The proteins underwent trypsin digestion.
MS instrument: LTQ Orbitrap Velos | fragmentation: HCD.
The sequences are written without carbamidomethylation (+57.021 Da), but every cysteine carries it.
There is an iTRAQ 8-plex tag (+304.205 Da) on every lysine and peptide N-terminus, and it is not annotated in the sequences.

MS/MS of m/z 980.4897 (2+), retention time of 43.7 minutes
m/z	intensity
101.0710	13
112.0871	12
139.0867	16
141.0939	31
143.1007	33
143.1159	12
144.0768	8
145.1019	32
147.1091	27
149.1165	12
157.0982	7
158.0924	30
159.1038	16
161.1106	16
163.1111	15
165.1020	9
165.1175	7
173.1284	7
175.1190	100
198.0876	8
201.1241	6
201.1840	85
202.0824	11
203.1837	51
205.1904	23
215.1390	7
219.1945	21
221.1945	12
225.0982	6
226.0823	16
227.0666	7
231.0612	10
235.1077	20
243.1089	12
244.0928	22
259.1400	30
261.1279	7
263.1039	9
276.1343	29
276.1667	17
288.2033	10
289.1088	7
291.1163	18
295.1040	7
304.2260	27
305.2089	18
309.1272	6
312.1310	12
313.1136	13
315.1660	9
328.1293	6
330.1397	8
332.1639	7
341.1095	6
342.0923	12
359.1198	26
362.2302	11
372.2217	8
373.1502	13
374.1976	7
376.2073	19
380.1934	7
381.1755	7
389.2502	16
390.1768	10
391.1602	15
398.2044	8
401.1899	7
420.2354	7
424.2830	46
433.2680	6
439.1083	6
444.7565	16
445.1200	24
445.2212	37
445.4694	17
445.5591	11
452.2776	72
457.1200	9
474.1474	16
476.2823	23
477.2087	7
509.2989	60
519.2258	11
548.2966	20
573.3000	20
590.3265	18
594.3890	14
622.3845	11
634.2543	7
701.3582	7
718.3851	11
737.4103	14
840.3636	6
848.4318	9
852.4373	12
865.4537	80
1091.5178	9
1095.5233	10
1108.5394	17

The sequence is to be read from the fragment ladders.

Converting the precursor at m/z 980.4897 (2+) to neutral mass gives 1958.965 Da.

y series, read from the C-terminus, beginning at water plus a proton (19.018):
y1 175.1190: +156.1012 = R
y2 276.1667: +101.0477 = T
y3 389.2502: +113.0835 = L/I
y4 476.2823: +87.0321 = S
y5 590.3265: +114.0442 = N
y6 718.3851: +128.0586 = Q
y7 865.4537: +147.0686 = F
y9 1108.5394: +243.0857 = a gap consistent with D + Q, or E + N, or G + W
Taking the last y ion from MH+ leaves 851.43 = unidentified residues

b series | from N-terminus | start H+ (1.007):
b1 452.2776: +451.2703 = F with the terminal +304.21
b2 509.2989: +57.0213 = G
b3 622.3845: +113.0856 = L/I
b4 737.4103: +115.0258 = D
b5 852.4373: +115.0270 = D
b7 1095.5233: +243.0860 = a gap consistent with D + Q, or E + N, or G + W

The steps fix FGLDD[243.0860 Da]FQNSLTR, where a mass stands for residues that they leave open. Read L as L or I.

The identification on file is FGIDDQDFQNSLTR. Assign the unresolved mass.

- QD: calculated 243.086, observed 243.0860
Calculated mass 1958.964 Da; observed 1958.965 Da.

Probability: 0.99
Explained peaks: 175.1190 [y1], 865.4537 [y7], 452.2776 [b1], 509.2989 [b2], 424.2830 [a1], 259.1400 [y2-NH3], 158.0924 [y1-NH3], 359.1198 [internal-DDQ], 476.2823 [y4], 573.3000 [y5-NH3], 305.2089 [whole tag], 590.3265 [y5], 276.1667 [y2], 1108.5394 [y9], 389.2502 [y3], 474.1474 [internal-DDQD], 391.1602 [internal-QDF], 594.3890 [a3], 737.4103 [b4], 101.0710 [Imm-Q], 312.1310 [internal-QNS-H2O], 852.4373 [b5], 112.0871 [Imm-R-NH3], 519.2258 [internal-QDFQ], 622.3845 [b3], 718.3851 [y6], 1095.5233 [b7], 390.1768 [internal-FQN], 315.1660 [internal-NSL], 1091.5178 [y9-NH3], 848.4318 [y7-NH3], 372.2217 [y3-NH3], 330.1397 [internal-QNS], 701.3582 [y6-NH3], 477.2087 [internal-FQNS]